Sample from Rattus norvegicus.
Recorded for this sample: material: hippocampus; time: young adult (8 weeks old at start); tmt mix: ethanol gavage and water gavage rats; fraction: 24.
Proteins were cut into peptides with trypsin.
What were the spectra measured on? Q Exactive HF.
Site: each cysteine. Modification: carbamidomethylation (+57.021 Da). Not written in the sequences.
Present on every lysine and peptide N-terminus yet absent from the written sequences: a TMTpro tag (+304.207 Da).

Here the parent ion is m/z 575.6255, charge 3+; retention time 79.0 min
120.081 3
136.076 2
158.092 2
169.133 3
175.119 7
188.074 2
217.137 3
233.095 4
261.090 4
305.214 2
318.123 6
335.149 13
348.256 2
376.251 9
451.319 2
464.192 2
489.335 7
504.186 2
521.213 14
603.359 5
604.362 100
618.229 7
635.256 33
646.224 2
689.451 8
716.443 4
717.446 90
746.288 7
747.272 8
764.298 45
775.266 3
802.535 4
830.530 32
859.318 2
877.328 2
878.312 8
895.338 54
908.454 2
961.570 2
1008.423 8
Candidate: ALDLLMENGECR
ID confidence: secure
Runners-up: none close
Molecular formula: C65[13C]7H122N18[15N]2O24S2
Precursor mass error: -0.6 ppm
Bonds covered: 11 of 11
From protein: Succinate dehydrogenase [ubiquinone] flavoprotein subunit, mitochondrial (Sdha, Q920L2)
Protein positions: 213-224
Taxon: Rattus norvegicus
Precursor neutral mass: 1723.855 Da
Termini: one end was not made by the enzyme
Residues whose order the peaks leave open: none
Peak identities:
120.081 3 ?
136.076 2 ?
158.092 2 y1-NH3
169.133 3 ?
175.119 7 y1
188.074 2 ?
217.137 3 ?
233.095 4 internal ME-CO
261.090 4 internal ME
305.214 2 whole tag
318.123 6 y2-NH3
335.149 13 y2
348.256 2 a1
376.251 9 b1
451.319 2 ?
464.192 2 y3
489.335 7 b2
504.186 2 y4-NH3
521.213 14 y4
603.359 5 ?
604.362 100 b3
618.229 7 y5-NH3
635.256 33 y5
646.224 2 ?
689.451 8 a4
716.443 4 ?
717.446 90 b4
746.288 7 y6-H2O
747.272 8 y6-NH3
764.298 45 y6
775.266 3 ?
802.535 4 a5
830.530 32 b5
859.318 2 ?
877.328 2 y7-H2O
878.312 8 y7-NH3
895.338 54 y7
908.454 2 ?
961.570 2 b6
1008.423 8 y8